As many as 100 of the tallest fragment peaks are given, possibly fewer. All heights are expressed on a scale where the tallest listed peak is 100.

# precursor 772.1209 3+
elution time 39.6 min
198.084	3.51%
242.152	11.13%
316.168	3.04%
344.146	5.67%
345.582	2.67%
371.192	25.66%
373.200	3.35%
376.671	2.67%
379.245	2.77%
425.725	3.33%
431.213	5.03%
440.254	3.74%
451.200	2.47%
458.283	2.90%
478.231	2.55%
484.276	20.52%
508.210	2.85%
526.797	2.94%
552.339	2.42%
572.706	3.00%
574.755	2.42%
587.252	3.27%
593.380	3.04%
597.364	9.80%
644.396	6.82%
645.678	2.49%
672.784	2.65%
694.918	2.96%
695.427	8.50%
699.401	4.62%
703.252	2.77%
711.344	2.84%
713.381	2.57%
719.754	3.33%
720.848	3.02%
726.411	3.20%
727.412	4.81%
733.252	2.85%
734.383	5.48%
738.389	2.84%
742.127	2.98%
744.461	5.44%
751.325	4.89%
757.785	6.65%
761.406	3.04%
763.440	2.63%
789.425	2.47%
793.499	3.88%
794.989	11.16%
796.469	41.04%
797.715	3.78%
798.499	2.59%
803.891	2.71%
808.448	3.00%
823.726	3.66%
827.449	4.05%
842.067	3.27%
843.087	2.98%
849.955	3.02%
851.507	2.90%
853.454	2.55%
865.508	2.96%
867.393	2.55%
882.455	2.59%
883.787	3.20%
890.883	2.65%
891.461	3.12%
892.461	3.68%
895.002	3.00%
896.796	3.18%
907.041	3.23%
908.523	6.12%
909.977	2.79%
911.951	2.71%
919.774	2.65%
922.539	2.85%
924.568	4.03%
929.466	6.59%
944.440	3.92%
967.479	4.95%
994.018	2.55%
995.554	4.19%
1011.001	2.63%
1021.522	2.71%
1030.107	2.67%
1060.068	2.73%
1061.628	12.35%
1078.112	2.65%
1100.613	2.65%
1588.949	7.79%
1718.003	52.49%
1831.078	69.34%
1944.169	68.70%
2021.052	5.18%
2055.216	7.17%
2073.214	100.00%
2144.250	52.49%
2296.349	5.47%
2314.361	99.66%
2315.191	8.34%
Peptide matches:
  [+57.0215]-IAELLETVTLIHKPVSLQPR - 80%
What each peak is: {"b2": 242.152, "b3": 371.192, "internal IHK": 379.245, "internal ETVT": 431.213, "b4": 484.276, "b5": 597.364, "y11(2+)": 644.396, "y12(2+)": 694.918, "y6": 699.401, "b6": 726.411, "y13(2+)": 744.461, "y14(2+)": 794.989, "y7": 796.469, "b7": 827.449, "y16-H2O(2+)": 907.041, "b8-H2O": 908.523, "y8": 924.568, "y9": 1061.628, "y14": 1588.949, "y15": 1718.003, "y16": 1831.078, "y17": 1944.169, "y18-H2O": 2055.216, "y18": 2073.214, "y19": 2144.250, "precursor": 2314.361}

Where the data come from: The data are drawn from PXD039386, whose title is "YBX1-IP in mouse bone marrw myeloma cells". The sample material stems from Mus musculus. Experimental condition: material: bone marrow myeloma cells; treatment: immunoprecipitation with anti-YBX1 antibody; extract: YBX1 immunoprecipitate, in-gel trypsin digest. Digest: trypsin. Precursors were fragmented using CID; instrument: Q Exactive HF.